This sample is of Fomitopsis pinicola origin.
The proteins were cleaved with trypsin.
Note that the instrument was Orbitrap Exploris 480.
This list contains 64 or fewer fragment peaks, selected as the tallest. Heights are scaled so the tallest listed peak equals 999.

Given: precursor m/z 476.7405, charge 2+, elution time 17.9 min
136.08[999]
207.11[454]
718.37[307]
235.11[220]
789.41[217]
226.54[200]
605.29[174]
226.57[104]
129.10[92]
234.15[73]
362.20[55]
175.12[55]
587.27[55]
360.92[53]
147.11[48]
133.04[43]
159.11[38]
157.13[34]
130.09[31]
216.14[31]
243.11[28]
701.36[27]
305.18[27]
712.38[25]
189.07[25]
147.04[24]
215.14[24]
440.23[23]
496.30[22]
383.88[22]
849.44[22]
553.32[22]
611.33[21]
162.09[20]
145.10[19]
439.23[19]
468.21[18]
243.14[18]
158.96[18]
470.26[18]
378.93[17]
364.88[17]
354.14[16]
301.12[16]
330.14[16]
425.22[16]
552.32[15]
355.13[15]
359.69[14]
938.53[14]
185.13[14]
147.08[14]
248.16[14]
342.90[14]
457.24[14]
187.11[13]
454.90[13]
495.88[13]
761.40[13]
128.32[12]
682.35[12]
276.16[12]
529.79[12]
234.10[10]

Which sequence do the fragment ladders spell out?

The precursor's neutral mass is 951.466 Da, given m/z 476.7405 and charge 2+.

y series (read from the C-terminus; start 19.018, water plus a proton):
y1 147.11: +128.09 = K
y2 234.15: +87.04 = S
y3 305.18: +71.03 = A
y4 362.20: +57.02 = G
y6 605.29: +243.09 = a gap that could be D + Q, or E + N, or G + W
y7 718.37: +113.08 = L/I
y8 789.41: +71.04 = A
From the last y ion up to MH+: 163.06 = Y

So far the sequence reads YAL[gap 243.09]GASK, with masses in place of the unread parts. Read L as L or I.

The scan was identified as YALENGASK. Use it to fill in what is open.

EN weighs 243.086, for the gap of 243.09.
The peptide's calculated mass is 951.466 Da.

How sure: near certain
Fragment assignments: 129.10 is y1-18, 130.09 is y1-17, 136.08 is imm Y, 147.11 is y1, 157.13 is int(AL-28), 185.13 is int(AL), 207.11 is a2, 215.14 is int(LE-28), 216.14 is y2-18, 234.15 is y2, 235.11 is b2, 243.11 is int(NGA), 243.14 is int(LE), 301.12 is int(ENG), 305.18 is y3, 330.14 is int(NGAS), 359.69 is y7(2+), 362.20 is y4, 587.27 is y6-18, 605.29 is y6, 718.37 is y7, 789.41 is y8